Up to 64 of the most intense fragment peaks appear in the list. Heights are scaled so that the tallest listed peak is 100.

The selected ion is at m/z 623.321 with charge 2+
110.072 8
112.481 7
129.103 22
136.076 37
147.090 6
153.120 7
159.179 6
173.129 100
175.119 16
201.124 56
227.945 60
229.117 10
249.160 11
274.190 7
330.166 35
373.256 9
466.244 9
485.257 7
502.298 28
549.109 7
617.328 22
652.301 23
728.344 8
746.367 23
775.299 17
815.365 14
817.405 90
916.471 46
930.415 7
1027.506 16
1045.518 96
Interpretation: TVEVAEDEVVR [99%]
Explained intensity: 69%
Cleavages seen: 9 of 10
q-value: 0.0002
Observed mass: 1244.627 Da
Interpreted peaks:
a2	173.129
y9	1045.518
y7	817.405
b2	201.124
y8	916.471
b3	330.166
y4	502.298
y6	746.367
y5	617.328
y9-H2O	1027.506
y1	175.119
int VE	229.117
y3	373.256
y2	274.190

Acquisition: Organisms in this study: Mus musculus and Heterocephalus glaber. Recorded for this sample: extract: in-gel tryptic digest. Protein cleavage by trypsin. Spectra from Orbitrap Exploris 480, fragmentation method HCD.